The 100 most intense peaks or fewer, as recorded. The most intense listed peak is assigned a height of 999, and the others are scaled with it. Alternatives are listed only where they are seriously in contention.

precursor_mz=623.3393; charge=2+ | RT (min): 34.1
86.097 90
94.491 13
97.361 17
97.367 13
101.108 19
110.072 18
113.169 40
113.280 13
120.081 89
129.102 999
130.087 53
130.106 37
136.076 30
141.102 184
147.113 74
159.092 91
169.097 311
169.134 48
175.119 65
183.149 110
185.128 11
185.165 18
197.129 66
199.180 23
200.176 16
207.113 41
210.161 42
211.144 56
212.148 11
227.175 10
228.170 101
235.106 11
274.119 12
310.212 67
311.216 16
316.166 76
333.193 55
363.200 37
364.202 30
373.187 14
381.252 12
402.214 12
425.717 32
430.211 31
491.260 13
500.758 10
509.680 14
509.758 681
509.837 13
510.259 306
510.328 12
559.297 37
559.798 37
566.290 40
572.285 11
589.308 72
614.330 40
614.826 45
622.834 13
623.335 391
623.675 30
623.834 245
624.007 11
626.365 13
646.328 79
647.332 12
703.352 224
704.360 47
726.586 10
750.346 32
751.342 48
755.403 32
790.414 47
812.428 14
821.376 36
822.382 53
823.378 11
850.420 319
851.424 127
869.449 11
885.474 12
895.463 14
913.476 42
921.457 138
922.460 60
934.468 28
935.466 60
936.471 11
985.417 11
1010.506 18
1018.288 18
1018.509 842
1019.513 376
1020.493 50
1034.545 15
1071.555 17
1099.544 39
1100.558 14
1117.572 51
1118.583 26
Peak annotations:
mz,ion
175.119,y1 +R
589.308,y5
646.328,y6 +G
703.352,y7 +G
850.420,y8 +F
425.717,y8++
921.457,y9 +A
1018.509,y10 +P
509.758,y10++
1117.572,y11 +V
559.297,y11++
228.170,b2 +KV
1071.555,b11
572.285,y5-NH3
210.161,b2-H2O
211.144,b2-NH3
101.108,a1
200.176,a2
614.330,p-H2O++
614.826,p-NH3++
141.102,internal PA-CO
169.097,internal PA
169.134,internal VP-CO
197.129,internal VP
316.166,internal PAF
373.187,internal PAFG
430.211,internal PAFGG
120.081,immonium F
136.076,immonium Y
212.148,b2-NH3 isotope
510.259,y10++ isotope
559.798,y11++ isotope
647.332,y6 isotope
704.360,y7 isotope
851.424,y8 isotope
922.460,y9 isotope
1019.513,y10 isotope
1118.583,y11 isotope
Peptide matches:
1. KVPAFGGPGPYR (99%)
Mods: none
Mass error: -2.0 ppm
Cleavages seen: 8 of 11
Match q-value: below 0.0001
Protein: Glycosyl transferase, group 1 (Pden_3655, A1B878)
Protein positions: 241-252
Taxon: Paracoccus denitrificans
Neutral mass: 1244.664 Da
Order not fixed by the main ion series: P8-Y11

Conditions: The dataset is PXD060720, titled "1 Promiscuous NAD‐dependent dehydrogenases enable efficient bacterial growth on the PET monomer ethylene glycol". The biological material was derived from Paracoccus denitrificans SD1. Sample details: material: cells. Cleaved with trypsin. Which instrument and fragmentation? Orbitrap Exploris 480 and HCD.